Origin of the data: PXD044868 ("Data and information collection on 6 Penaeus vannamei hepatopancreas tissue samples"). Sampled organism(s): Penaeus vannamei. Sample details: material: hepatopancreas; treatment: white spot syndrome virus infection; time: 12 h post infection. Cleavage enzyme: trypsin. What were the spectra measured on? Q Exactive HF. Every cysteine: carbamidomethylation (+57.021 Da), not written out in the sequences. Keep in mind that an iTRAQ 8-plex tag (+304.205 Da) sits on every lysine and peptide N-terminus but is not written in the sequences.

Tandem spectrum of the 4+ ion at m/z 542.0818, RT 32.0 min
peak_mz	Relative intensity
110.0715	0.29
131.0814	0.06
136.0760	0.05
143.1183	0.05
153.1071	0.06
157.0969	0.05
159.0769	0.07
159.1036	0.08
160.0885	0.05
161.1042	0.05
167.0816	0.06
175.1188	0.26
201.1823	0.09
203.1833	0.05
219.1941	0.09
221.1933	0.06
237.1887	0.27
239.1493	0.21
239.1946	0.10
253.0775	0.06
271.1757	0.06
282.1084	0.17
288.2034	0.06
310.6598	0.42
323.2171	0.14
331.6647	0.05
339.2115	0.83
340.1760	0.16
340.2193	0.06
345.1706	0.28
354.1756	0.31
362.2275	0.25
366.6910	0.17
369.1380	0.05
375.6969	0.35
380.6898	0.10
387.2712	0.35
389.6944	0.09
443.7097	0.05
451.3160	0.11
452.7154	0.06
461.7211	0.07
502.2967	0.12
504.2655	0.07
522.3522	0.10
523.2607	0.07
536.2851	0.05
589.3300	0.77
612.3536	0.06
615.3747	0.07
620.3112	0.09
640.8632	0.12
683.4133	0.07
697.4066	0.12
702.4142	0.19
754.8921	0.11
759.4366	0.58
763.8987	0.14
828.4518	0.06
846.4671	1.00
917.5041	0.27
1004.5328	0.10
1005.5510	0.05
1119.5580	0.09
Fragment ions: 110.0715 Imm-H, 451.3160 y1, 522.3522 y2, 612.3536 b5(2+), 640.8632 b6(2+), 697.4066 b7(2+)
Proposed peptides:
1) ELKEDGIHLAK - 0.90
Mods: only the fixed ones
Theoretical neutral mass: 2164.2984 Da
Explained intensity: 8%
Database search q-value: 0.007
Protein match: Protein disulfide-isomerase (C7M84_000640, A0A423TW07)
Protein's organism: Penaeus vannamei
Precursor neutral mass: 2164.298 Da